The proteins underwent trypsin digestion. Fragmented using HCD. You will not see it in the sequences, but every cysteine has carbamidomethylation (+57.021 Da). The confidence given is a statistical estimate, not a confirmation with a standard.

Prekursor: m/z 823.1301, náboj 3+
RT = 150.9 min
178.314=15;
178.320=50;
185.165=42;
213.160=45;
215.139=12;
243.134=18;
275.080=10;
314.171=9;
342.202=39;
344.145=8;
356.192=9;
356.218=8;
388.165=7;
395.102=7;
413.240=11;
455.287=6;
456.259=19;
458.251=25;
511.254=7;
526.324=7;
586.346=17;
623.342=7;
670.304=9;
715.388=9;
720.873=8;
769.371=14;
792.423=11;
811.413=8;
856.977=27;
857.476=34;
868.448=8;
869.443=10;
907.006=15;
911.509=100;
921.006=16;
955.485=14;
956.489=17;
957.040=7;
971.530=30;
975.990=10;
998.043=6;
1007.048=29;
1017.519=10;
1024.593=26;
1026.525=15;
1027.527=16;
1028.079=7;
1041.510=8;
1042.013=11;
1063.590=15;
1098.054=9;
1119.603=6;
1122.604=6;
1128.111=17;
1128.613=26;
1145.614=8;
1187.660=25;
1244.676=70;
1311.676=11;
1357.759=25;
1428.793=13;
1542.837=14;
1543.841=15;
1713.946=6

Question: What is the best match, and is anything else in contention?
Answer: VLELATQGLNALGYLPVEKPWR
Estimated confidence: 0.99

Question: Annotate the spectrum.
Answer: y(7) 911.509, y(10) 1244.676, b(2) 213.160, a(2) 185.165, b(3) 342.202, y(15)++ M+1 857.476, y(17)++ 971.530, y(18)++ 1007.048, y(15)++ 856.977, y(8) 1024.593, y(20)++ M+1 1128.613, y(3) 458.251, y(9) 1187.660, y(11) 1357.759, y(7)++ 456.259, internal LE 243.134, y(4) 586.346, y(20)++ 1128.111, y(16)++ 921.006, y(19)++ 1063.590, y(13) M+1 1543.841, y(13) 1542.837, y(12) 1428.793, internal LE-CO 215.139, internal ELA 314.171, y(5) 715.388, internal GLNA 356.192, internal LEL 356.218, b(5) 526.324, y(20)-NH3++ 1119.603, y(18)-H2O++ 998.043, b(4) 455.287

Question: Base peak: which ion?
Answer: You are looking at y(7) at m/z 911.509, which corresponds to the last 7 residues (PVEKPWR), charge 1+.

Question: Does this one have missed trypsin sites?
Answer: Count: 0.

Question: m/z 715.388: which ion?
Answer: That peak, m/z 715.388, is y(5): the last 5 residues (EKPWR), charge 1+.